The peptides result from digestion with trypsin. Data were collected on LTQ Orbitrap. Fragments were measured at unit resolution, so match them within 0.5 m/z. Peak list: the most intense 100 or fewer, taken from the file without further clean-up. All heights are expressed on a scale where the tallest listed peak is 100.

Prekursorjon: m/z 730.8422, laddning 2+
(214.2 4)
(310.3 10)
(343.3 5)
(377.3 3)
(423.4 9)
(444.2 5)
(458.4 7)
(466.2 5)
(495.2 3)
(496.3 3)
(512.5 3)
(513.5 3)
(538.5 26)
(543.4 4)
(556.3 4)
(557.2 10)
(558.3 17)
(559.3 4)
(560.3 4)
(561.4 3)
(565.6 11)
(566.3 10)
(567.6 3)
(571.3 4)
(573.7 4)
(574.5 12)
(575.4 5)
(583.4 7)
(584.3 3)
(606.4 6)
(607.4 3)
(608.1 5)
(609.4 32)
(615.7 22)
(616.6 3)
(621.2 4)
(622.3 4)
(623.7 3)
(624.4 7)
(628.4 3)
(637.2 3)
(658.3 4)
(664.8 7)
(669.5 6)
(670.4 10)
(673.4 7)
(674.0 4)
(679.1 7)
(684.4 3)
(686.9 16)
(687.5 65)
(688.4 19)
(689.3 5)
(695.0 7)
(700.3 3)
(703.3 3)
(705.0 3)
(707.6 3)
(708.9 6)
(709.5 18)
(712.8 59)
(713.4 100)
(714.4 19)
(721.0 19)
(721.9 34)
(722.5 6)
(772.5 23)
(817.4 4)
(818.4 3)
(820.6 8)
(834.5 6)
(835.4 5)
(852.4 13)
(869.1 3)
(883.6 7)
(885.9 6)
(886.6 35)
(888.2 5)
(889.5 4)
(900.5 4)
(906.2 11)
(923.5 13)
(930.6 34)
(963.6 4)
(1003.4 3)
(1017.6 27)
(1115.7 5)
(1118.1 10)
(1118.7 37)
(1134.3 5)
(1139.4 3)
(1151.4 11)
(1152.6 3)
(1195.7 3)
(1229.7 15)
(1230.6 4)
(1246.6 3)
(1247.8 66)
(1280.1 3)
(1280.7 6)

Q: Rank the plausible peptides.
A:
* NVETMNYADIER(+6), 99%

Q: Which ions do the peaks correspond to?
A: 214.2 [b(2)]; 310.3 [y(2)]; 343.3 [b(3)]; 423.4 [y(3)]; 444.2 [b(4)]; 538.5 [y(4)]; 557.2 [b(5)-H2O]; 558.3 [b(5)-NH3]; 559.3 [b(5)-NH3+i]; 609.4 [y(5)]; 615.7 [y(10)-H2O(2+)]; 721.9 [parent-H2O(2+)]; 772.5 [y(6)]; 834.5 [b(7)-H2O]; 852.4 [b(7)]; 886.6 [y(7)]; 923.5 [b(8)]; 1017.6 [y(8)]; 1118.7 [y(9)]; 1151.4 [b(10)]; 1152.6 [b(10)+i]; 1229.7 [y(10)-H2O]; 1247.8 [y(10)]; 1280.7 [b(11)]